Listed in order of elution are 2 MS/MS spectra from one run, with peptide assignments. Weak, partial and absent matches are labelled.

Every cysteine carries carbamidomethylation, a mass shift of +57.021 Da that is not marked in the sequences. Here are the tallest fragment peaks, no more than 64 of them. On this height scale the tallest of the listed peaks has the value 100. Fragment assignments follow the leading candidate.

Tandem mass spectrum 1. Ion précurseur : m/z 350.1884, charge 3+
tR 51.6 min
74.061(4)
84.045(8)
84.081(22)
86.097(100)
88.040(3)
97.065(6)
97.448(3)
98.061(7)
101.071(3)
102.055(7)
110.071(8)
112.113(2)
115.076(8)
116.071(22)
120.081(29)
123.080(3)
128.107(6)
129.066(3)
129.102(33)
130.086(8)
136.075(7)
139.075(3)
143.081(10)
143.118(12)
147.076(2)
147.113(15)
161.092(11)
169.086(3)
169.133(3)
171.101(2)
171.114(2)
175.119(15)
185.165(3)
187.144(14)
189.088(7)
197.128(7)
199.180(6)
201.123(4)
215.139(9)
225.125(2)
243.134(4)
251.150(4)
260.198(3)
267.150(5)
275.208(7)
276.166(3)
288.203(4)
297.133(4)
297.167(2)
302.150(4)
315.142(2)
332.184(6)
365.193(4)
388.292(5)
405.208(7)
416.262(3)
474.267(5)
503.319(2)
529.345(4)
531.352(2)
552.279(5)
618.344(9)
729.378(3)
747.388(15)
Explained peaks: 147.113 is y1 +K, 74.061 is y1²⁺, 275.208 is y2 +K, 388.292 is y3 +L, 503.319 is y4 +D, 618.344 is y5 +D, 747.388 is y6 +E, 189.088 is b2 +ST, 129.102 is y1-H2O, 130.086 is y1-NH3, 729.378 is y6-H2O, 365.193 is y6-H2O²⁺, 161.092 is a2, 84.045 is immonium E-H2O, 84.081 is immonium K-NH3, 86.097 is immonium L/I, 88.040 is immonium D, 102.055 is immonium E
Assignment: STIEDDLKK (firm, 98%)
Protein: Signal-induced proliferation-associated 1-like protein 3 (Sipa1l3, G3X9J0); Measured neutral mass: 1047.543 Da

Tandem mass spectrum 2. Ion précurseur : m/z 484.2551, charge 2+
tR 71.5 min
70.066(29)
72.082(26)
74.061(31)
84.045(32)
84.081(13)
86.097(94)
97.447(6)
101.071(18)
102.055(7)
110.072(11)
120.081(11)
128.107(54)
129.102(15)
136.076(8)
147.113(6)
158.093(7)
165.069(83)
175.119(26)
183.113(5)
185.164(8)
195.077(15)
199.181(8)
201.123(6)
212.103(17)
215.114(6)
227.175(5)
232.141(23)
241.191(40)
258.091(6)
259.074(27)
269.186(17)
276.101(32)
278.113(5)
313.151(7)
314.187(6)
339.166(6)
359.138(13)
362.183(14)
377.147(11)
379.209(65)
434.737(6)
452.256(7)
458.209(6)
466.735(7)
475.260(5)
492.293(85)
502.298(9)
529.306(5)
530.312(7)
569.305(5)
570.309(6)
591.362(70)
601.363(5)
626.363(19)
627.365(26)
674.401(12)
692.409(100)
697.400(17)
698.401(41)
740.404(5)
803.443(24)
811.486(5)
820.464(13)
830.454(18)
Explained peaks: 175.119 is y1 +R, 692.409 is y6, 820.464 is y8 +GA, 276.101 is b3 +M[Oxidation]GA, 158.093 is y1-NH3, 674.401 is y6-H2O, 803.443 is y8-NH3, 212.103 is b3-CH4SO, 258.091 is b3-H2O, 452.256 is precursor-CH4SO²⁺, 72.082 is immonium V, 86.097 is immonium L/I, 120.081 is immonium F
Assignment: M[Oxidation]GAFVALSR (speculative, 30%)
Measured neutral mass: 966.496 Da

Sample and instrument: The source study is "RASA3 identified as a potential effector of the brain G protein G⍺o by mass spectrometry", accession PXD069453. Source species: Mus musculus. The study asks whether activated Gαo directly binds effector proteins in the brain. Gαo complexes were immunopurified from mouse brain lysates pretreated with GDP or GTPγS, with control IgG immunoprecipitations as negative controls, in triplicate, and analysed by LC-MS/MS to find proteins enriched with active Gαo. Digestion was done with trypsin. Acquisition details: instrument Q Exactive Plus, fragmentation HCD.